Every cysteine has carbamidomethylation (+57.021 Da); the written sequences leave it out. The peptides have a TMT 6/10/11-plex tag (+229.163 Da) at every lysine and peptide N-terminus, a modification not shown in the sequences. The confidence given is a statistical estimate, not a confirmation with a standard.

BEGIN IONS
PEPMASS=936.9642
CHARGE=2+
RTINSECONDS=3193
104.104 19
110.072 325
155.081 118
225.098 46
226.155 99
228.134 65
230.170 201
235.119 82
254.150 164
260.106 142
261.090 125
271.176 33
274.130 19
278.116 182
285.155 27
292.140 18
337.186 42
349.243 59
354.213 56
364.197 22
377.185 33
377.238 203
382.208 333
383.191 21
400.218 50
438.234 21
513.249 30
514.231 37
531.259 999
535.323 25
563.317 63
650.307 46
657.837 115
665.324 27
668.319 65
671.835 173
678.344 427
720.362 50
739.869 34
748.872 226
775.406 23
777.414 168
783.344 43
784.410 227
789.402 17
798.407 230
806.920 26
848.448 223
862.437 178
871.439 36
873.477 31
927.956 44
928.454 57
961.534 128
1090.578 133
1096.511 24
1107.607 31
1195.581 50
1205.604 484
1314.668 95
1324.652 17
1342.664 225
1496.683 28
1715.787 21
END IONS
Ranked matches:
1) FWDVALEDHPGVQM	near certain
Modified residues: only the fixed ones | Formula: C83[13C]4H126N19[15N]O24S | Calculated mass: 1871.9079 Da | Explained intensity: 86% | Species: Oceanidesulfovibrio marinus | Neutral mass: 1871.914 Da | Cleavage: one end was not made by the enzyme | Residues whose order the peaks leave open: none
What each peak is: {"immonium H": 110.072, "internal PG": 155.081, "internal VQ": 228.134, "cleaved tag": 230.170, "internal HP": 235.119, "internal PGV": 254.150, "y2-H2O": 260.106, "y2-NH3": 261.090, "y2": 278.116, "internal GVQ": 285.155, "internal HPG": 292.140, "a1": 349.243, "y3": 377.185, "b1": 377.238, "internal PGVQ": 382.208, "y5-NH3": 514.231, "y5": 531.259, "a2": 535.323, "b2": 563.317, "y6": 668.319, "b9++": 671.835, "b3": 678.344, "b10++": 720.362, "b11-H2O++": 739.869, "b11++": 748.872, "b4": 777.414, "y7": 783.344, "b12-H2O++": 789.402, "b12++": 798.407, "b5": 848.448, "b13++": 862.437, "precursor-H2O++": 927.956, "precursor-NH3++": 928.454, "b6": 961.534, "b7": 1090.578, "y10": 1096.511, "y11": 1195.581, "b8": 1205.604, "a9": 1314.668, "b9-H2O": 1324.652, "b9": 1342.664, "y13": 1496.683}

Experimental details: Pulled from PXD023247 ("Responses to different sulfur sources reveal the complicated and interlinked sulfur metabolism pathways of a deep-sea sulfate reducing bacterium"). Source organism: Oceanidesulfovibrio marinus. The sample: run type: fraction series; strain: CS1; material: cells. Peptides were generated by digestion with trypsin. Instrument: Q Exactive Plus (fragmentation by HCD).